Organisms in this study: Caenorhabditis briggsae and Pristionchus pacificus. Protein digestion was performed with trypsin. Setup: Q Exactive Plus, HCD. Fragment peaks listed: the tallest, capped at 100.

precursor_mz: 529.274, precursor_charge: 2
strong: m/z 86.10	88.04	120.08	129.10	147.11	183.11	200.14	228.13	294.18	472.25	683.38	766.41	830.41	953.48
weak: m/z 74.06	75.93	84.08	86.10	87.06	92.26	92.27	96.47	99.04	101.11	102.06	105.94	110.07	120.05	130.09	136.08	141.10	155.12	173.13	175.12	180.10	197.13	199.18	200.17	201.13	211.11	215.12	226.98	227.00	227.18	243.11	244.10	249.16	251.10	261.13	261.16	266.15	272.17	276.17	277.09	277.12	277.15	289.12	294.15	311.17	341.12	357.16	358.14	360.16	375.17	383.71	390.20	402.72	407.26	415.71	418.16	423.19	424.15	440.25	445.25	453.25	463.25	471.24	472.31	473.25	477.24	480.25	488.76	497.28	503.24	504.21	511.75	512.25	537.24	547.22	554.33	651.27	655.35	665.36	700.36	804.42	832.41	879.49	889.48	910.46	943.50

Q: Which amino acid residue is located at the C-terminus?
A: The residue is lysine (K).

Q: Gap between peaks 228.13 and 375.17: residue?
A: Spacing 147.04 -> methionine (M) with oxidation, residue mass 147.04.

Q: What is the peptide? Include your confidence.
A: NLM[Oxidation]EFIFK - 99%

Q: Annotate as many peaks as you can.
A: a2 at 200.14, imm. L/I at 86.10, y6 at 830.41, y2 at 294.18, y5 at 683.38, y1 at 147.11, b2 at 228.13, y6-CH4SO at 766.41, imm. F at 120.08, y7++ at 472.25, y1-H2O at 129.10, a1 at 87.06, y4 at 554.33, y1-NH3 at 130.09, internal M[Oxidation]EF at 424.15, y3 at 407.26, internal M[Oxidation]E at 277.09, imm. K-NH3 at 84.08, b3 at 375.17, internal LM[Oxidation]EF at 537.24, y7-CH4SO++ at 440.25, p-CH4SO++ at 497.28, internal EF at 277.12, b2-NH3 at 211.11, y5-H2O at 665.36, y6++ at 415.71, y2-H2O at 276.17, internal EFI at 390.20, internal FI at 261.16, y6-CH4SO++ at 383.71, b3-CH4SO at 311.17, y7 at 943.50, internal LM[Oxidation] at 261.13, b3-NH3 at 358.14, b4 at 504.21, b3-H2O at 357.16, imm. K at 101.11, y2-NH3 at 277.15, imm. E at 102.06

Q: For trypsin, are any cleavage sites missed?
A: None were missed.

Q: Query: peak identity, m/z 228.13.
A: The peak at m/z 228.13 is the ion b2, which here means the first 2 residues (NL), charge 1+.

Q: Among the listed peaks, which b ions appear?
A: b2, b3 and b4.